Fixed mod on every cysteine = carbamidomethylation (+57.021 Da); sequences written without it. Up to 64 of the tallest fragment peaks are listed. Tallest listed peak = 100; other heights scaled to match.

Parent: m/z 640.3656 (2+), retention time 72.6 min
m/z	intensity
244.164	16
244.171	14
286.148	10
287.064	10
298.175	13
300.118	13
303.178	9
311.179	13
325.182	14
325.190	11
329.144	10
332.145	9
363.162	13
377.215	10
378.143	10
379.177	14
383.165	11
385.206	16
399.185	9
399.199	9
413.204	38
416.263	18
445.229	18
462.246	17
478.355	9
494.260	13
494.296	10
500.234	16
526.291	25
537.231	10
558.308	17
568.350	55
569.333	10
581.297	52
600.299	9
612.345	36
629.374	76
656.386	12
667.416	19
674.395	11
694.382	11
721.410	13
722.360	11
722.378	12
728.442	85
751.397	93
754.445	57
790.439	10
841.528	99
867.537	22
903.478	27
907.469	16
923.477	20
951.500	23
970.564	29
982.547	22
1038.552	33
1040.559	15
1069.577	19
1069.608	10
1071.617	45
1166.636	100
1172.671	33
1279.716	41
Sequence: LPSDLSVPNLPK (prob. 0.99)
Mods: none | Calculated monoisotopic mass: 1278.7184 Da | Error: -1.3 ppm | Intensity explained: 32% | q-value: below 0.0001 | Order not fixed by the main ion series: P8-N9, P11-K12
Interpreted peaks: 1166.636 y11+ | 754.445 y7+ | 568.350 y5+ | 1279.716 precursor+ | 413.204 b4+ | 526.291 b5+ | 982.547 y9+ | 867.537 y8+ | 923.477 b9+ | 1069.577 y10+ | 667.416 y6+ | 385.206 a4+ | 500.234 internal PSDLS | 244.164 y2+ | 300.118 internal PSD | 298.175 b3+ | 694.382 b7-H2O+

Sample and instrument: Sample from Schizosaccharomyces pombe 927. Conditions of this sample: material: mitochondria; extract: anti-cMyc immunoprecipitate. Enzyme used for proteolysis: trypsin. The experiment used timsTOF Pro as its mass spectrometer.